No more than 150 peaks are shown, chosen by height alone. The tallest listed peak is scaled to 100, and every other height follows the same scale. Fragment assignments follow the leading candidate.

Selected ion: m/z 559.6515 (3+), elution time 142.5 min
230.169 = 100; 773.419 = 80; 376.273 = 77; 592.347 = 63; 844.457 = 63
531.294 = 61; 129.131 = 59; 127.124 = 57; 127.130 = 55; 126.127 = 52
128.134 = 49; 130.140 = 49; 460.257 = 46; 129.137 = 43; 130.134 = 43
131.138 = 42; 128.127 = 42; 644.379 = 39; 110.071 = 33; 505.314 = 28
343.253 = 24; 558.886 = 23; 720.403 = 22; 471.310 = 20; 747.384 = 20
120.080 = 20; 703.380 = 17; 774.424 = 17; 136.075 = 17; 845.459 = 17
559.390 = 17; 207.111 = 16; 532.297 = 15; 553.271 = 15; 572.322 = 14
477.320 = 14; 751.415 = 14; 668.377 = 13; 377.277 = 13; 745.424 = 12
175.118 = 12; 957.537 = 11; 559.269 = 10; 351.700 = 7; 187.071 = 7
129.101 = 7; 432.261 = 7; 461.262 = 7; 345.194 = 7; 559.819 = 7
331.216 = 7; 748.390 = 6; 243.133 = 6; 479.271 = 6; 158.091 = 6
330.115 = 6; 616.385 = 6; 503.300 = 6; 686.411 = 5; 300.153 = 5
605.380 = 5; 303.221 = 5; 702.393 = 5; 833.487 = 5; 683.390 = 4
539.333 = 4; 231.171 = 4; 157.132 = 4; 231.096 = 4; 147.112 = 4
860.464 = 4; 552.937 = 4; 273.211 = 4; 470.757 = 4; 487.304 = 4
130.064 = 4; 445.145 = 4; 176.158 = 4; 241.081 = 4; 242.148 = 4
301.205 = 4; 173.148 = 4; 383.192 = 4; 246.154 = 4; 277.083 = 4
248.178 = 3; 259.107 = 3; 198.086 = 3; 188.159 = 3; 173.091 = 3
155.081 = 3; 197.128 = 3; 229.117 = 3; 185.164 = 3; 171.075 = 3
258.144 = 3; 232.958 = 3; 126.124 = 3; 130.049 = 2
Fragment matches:
* 376.273 = y1
* 505.314 = y2
* 592.347 = y3
* 720.403 = y4
* 833.487 = y5
* 331.216 = b1
* 460.257 = b2
* 531.294 = b3
* 644.379 = b4
* 773.419 = b5
* 844.457 = b6
* 957.537 = b7
* 487.304 = y2-H2O
* 702.393 = y4-H2O
* 703.380 = y4-NH3
* 351.700 = y4-H2O^2
* 303.221 = a1
* 432.261 = a2
* 503.300 = a3
* 616.385 = a4
* 745.424 = a5
* 242.148 = int LQ
* 243.133 = int LE
* 230.169 = intact tag
* 126.124 = reporter
* 126.127 = reporter
* 127.124 = reporter
* 127.130 = reporter
* 128.127 = reporter
* 128.134 = reporter
* 129.131 = reporter
* 129.137 = reporter
* 130.134 = reporter
* 130.140 = reporter
* 131.138 = reporter
* 231.171 = intact tag isotope
* 377.277 = y1 isotope
* 461.262 = b2 isotope
* 532.297 = b3 isotope
* 774.424 = b5 isotope
* 845.459 = b6 isotope
What it could be:
  (tmt)-TEALEALQSEK(tmt) (near certain)
Mods: a TMT 6/10/11-plex tag on the N-terminus and a TMT 6/10/11-plex tag on K11 | Molecular formula: C67[13C]8H127N15[15N]2O25 | Monoisotopic mass: 1675.9398 Da | Precursor mass error: -4.3 ppm | Matched intensity: 73% | Bond coverage: 10 of 10 | Species: Rattus norvegicus | Order not fixed by the main ion series: none

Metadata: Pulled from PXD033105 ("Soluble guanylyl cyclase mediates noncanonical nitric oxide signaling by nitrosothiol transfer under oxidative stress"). The study covers Mus musculus and Rattus norvegicus. Protease: trypsin. These spectra were measured on Q Exactive HF.